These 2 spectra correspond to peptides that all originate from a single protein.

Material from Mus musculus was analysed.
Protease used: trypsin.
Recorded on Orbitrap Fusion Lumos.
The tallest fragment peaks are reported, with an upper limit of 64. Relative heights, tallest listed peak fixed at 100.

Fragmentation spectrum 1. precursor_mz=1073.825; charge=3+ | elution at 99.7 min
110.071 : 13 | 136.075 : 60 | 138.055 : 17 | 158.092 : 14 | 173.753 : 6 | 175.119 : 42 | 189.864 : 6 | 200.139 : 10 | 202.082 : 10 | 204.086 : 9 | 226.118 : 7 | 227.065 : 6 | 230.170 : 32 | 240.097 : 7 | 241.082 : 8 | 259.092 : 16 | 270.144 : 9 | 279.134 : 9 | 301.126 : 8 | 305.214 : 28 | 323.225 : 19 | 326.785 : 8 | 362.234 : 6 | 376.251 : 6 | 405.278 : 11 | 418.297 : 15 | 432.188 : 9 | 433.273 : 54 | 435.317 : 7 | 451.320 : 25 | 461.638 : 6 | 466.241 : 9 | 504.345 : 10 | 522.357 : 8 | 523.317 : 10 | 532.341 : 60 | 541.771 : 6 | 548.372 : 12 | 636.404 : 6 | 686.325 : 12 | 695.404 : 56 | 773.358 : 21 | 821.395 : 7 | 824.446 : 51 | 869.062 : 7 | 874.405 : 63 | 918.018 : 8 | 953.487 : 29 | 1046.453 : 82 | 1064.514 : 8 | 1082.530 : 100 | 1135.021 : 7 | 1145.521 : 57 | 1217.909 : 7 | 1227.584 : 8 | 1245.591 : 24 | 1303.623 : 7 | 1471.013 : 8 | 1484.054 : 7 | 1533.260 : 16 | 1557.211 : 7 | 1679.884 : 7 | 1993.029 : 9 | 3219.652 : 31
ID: (tmtpro)-QVYEEEYGSNLEDDVVGDTSGYYQR, probability 0.99
Matched peaks:
  175.119 y1 +R
  466.241 y3 +YQ
  686.325 y5 +GY
  773.358 y6 +S
  874.405 y7 +T
  1046.453 y9 +GD
  1145.521 y10 +V
  433.273 b1 +(tmtpro)-Q
  532.341 b2 +V
  695.404 b3 +Y
  824.446 b4 +E
  953.487 b5 +E
  1082.530 b6 +E
  1245.591 b7 +Y
  158.092 y1-NH3
  1064.514 b6-H2O
  1227.584 b7-H2O
  405.278 a1
  504.345 a2
  202.082 internal SN
  241.082 internal EE-H2O
  259.092 internal EE
  136.075 Imm-Y
  305.214 whole tag

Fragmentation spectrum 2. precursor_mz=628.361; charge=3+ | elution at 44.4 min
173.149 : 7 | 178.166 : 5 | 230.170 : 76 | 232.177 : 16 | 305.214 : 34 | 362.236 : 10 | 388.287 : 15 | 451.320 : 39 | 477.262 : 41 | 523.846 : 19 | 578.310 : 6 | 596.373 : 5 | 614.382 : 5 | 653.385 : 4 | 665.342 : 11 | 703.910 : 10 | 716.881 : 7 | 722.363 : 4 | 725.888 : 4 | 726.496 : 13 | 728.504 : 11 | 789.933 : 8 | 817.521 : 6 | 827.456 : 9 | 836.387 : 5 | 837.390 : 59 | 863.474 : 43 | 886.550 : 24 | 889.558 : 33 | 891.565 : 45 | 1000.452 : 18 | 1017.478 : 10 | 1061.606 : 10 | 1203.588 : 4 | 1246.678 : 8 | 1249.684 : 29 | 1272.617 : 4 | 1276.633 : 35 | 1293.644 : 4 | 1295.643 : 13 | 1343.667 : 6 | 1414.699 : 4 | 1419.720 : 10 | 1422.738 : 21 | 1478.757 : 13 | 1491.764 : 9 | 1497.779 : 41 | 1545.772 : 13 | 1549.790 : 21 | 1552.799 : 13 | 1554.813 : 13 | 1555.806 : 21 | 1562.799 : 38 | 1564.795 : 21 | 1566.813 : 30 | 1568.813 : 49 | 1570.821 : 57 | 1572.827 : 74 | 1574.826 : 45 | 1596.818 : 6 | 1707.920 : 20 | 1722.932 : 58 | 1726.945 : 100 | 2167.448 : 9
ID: (tmtpro)-GDTSGDYK(tmtpro)K(tmtpro), probability 0.99
Matched peaks:
  451.320 y1 +K(tmtpro)
  523.846 y3++ +YK(tmtpro)
  653.385 y6++ +SGD
  703.910 y7++ +T
  362.236 b1 +(tmtpro)-G
  477.262 b2 +D
  578.310 b3 +T
  665.342 b4 +S
  722.363 b5 +G
  837.390 b6 +D
  1000.452 b7 +Y
  716.881 b8++ +K(tmtpro)
  305.214 whole tag

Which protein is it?
Annexin A5 (Anxa5, P48036).

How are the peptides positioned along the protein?
QVYEEEYGSNLEDDVVGDTSGYYQR (125-149), GDTSGDYKK (300-308).

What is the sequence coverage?
covered=34; length=319 residues; coverage=11%